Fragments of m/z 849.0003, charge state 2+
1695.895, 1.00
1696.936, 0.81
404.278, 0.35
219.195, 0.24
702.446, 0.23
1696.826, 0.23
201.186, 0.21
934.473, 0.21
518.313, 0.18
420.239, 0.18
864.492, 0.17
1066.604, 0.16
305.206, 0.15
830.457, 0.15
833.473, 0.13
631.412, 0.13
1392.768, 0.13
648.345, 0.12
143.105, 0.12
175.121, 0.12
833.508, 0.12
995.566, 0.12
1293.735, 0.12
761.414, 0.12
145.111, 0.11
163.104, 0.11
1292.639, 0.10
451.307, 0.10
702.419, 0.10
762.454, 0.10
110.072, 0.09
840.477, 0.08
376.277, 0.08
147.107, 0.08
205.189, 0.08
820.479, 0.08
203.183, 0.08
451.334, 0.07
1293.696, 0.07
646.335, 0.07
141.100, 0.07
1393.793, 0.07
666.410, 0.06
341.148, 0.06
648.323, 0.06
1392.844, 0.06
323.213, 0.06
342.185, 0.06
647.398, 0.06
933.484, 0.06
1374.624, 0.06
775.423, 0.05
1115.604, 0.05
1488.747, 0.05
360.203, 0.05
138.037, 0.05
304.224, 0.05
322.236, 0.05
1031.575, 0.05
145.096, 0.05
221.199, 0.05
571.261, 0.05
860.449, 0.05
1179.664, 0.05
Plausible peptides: {"(itraq8)-VNLAMPTSQK(itraq8)": 0.99}
Molecular formula: C60[13C]14H129N19[15N]2O21S
Precursor error: +3.4 ppm
Intensity explained: 24%
Order not fixed by the main ion series: P6-T7, S8-Q9
Peak annotations:
1695.895, 1.00 (n/a)
1696.936, 0.81 (n/a)
404.278, 0.35 (b1+)
219.195, 0.24 (n/a)
702.446, 0.23 (b4+)
1696.826, 0.23 (n/a)
201.186, 0.21 (n/a)
934.473, 0.21 (n/a)
518.313, 0.18 (b2+)
420.239, 0.18 (n/a)
864.492, 0.17 (y5+)
1066.604, 0.16 (y7+)
305.206, 0.15 (n/a)
830.457, 0.15 (n/a)
833.473, 0.13 (b5+)
631.412, 0.13 (b3+)
1392.768, 0.13 (n/a)
648.345, 0.12 (n/a)
143.105, 0.12 (n/a)
175.121, 0.12 (n/a)
833.508, 0.12 (n/a)
995.566, 0.12 (y6+)
1293.735, 0.12 (n/a)
761.414, 0.12 (n/a)
145.111, 0.11 (n/a)
163.104, 0.11 (n/a)
1292.639, 0.10 (n/a)
451.307, 0.10 (y1+)
702.419, 0.10 (n/a)
762.454, 0.10 (n/a)
110.072, 0.09 (n/a)
840.477, 0.08 (prec-NH3++)
376.277, 0.08 (a1+)
147.107, 0.08 (n/a)
205.189, 0.08 (n/a)
820.479, 0.08 (n/a)
203.183, 0.08 (n/a)
451.334, 0.07 (n/a)
1293.696, 0.07 (y9+)
646.335, 0.07 (n/a)
141.100, 0.07 (n/a)
1393.793, 0.07 (n/a)
666.410, 0.06 (y3+)
341.148, 0.06 (n/a)
648.323, 0.06 (n/a)
1392.844, 0.06 (n/a)
323.213, 0.06 (n/a)
342.185, 0.06 (n/a)
647.398, 0.06 (n/a)
933.484, 0.06 (n/a)
1374.624, 0.06 (n/a)
775.423, 0.05 (n/a)
1115.604, 0.05 (n/a)
1488.747, 0.05 (n/a)
360.203, 0.05 (n/a)
138.037, 0.05 (n/a)
304.224, 0.05 (n/a)
322.236, 0.05 (n/a)
1031.575, 0.05 (b7+)
145.096, 0.05 (n/a)
221.199, 0.05 (n/a)
571.261, 0.05 (n/a)
860.449, 0.05 (n/a)
1179.664, 0.05 (y8+)

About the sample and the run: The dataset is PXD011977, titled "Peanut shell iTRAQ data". This sample is of Arachis hypogaea origin. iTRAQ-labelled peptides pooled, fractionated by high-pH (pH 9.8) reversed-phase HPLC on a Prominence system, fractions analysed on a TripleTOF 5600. Experimental condition: run type: fraction series; material: shell; extract: high-pH reversed-phase peptide fraction; itraq channels: mixed treatment conditions. The sample was digested using trypsin. Source instrument: TripleTOF 5600.